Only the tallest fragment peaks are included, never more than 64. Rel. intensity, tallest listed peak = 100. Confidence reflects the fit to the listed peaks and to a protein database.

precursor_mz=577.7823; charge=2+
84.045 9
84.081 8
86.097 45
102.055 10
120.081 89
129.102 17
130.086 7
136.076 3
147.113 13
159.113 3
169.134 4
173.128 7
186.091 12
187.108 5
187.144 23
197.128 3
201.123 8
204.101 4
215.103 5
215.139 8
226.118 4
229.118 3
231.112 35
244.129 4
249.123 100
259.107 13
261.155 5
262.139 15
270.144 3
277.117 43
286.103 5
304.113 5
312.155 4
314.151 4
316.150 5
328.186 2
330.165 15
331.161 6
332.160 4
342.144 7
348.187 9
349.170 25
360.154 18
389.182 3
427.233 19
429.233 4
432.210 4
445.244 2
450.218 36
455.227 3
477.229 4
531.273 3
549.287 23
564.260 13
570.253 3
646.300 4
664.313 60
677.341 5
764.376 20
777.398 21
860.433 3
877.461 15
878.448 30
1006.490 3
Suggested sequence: EFTLDVTSDK, probability 99%
Modified residues: none
Molecular formula: C50H79N11O20
Monoisotopic mass: 1153.5503 Da
Explained intensity: 79%
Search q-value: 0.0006
Organism: Drosophila melanogaster
Residues the ladder does not order: E1-F2
Peak assignments:
| m/z | ion |
|---|---|
| 147.113 | y1 |
| 262.139 | y2 |
| 349.170 | y3 |
| 450.218 | y4 |
| 549.287 | y5 |
| 664.313 | y6 |
| 777.398 | y7 |
| 878.448 | y8 |
| 277.117 | b2 |
| 129.102 | y1-18 |
| 130.086 | y1-17 |
| 244.129 | y2-18 |
| 331.161 | y3-18 |
| 432.210 | y4-18 |
| 531.273 | y5-18 |
| 646.300 | y6-18 |
| 860.433 | y8-18 |
| 259.107 | b2-18 |
| 360.154 | b3-18 |
| 102.055 | a1 |
| 249.123 | a2 |
| 173.128 | internal-VT-28 |
| 187.108 | internal-DV-28 |
| 187.144 | internal-TL-28 |
| 197.128 | internal-TL-18 |
| 201.123 | internal-VT |
| 215.103 | internal-DV |
| 215.139 | internal-TL |
| 229.118 | internal-LD |
| 286.103 | internal-TSD-18 |
| 304.113 | internal-TSD |
| 312.155 | internal-TLD-18 |
| 316.150 | internal-DVT |
| 328.186 | internal-LDV |
| 330.165 | internal-TLD |
| 429.233 | internal-TLDV |
| 84.045 | Imm-E-18 |
| 84.081 | Imm-K-17 |
| 86.097 | Imm-L/I |
| 120.081 | Imm-F |

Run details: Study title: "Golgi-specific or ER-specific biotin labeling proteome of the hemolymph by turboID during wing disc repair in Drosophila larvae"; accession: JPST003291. Sample from Drosophila melanogaster. The sample: material: larval hemolymph; genotype: fat body Mgat2-V5-TurboID (Golgi-targeted); treatment: wing disc ablation. Cleaved with trypsin. Acquisition details: instrument Q Exactive, fragmentation HCD.